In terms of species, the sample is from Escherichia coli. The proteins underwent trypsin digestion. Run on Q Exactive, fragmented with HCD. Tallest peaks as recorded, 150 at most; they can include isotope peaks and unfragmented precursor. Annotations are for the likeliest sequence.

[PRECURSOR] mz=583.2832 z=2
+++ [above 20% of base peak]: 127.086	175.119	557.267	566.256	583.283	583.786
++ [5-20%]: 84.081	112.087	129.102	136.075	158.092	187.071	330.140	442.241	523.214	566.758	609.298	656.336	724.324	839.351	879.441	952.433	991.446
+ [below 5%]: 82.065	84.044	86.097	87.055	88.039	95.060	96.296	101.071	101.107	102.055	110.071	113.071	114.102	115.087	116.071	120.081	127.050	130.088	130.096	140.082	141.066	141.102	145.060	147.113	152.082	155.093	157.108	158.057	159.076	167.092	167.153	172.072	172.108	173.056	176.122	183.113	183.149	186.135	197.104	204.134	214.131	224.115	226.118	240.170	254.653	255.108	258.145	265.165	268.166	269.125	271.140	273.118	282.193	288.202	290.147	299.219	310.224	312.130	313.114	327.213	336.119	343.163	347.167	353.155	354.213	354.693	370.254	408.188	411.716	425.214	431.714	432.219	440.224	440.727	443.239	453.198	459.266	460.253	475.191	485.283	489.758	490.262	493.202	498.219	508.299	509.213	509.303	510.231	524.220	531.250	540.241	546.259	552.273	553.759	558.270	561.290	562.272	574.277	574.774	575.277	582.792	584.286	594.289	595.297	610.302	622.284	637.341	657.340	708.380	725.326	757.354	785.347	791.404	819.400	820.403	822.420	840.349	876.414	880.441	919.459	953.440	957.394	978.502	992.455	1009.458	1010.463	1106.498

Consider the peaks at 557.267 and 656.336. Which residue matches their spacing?
The gap amounts to 99.069; the matching residue is valine (V) at residue mass 99.068.

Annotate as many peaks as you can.
m/z 86.097: immonium L/I
m/z 88.039: immonium D
m/z 112.087: immonium R-NH3
m/z 136.075: immonium Y
m/z 145.060: int. GD-CO
m/z 157.108: y1-H2O
m/z 158.092: y1-NH3
m/z 173.056: int. GD
m/z 175.119: y1
m/z 176.122: y1 M+1
m/z 186.135: a1
m/z 214.131: b1
m/z 273.118: y2-NH3
m/z 290.147: y2
m/z 299.219: a2
m/z 327.213: b2
m/z 330.140: y3-NH3
m/z 336.119: int. YGD
m/z 347.167: y3
m/z 425.214: b3-NH3
m/z 442.241: b3
m/z 493.202: y4-NH3
m/z 510.231: y4
m/z 540.241: b4-NH3
m/z 557.267: b4
m/z 558.270: b4 M+1
m/z 574.277: p-H2O^2
m/z 574.774: p-H2O^2 M+1
m/z 575.277: p-H2O^2 M+2
m/z 583.283: p^2
m/z 583.786: p^2 M+1
m/z 584.286: p^2 M+2
m/z 609.298: y5
m/z 610.302: y5 M+1
m/z 656.336: b5
m/z 657.340: b5 M+1
m/z 724.324: y6
m/z 725.326: y6 M+1
m/z 791.404: a6
m/z 819.400: b6
m/z 820.403: b6 M+1
m/z 839.351: y7
m/z 840.349: y7 M+1
m/z 876.414: b7
m/z 952.433: y8
m/z 953.440: y8 M+1
m/z 991.446: b8
m/z 992.455: b8 M+1

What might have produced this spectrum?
{"[+57.0215]-RLDDVYGDR": "probable"}

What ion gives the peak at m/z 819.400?
The ion b6 accounts for m/z 819.400: the first 6 residues (RLDDVY), charge 1+.

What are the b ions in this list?
b1, b2, b3, b4, b5, b6, b7 and b8.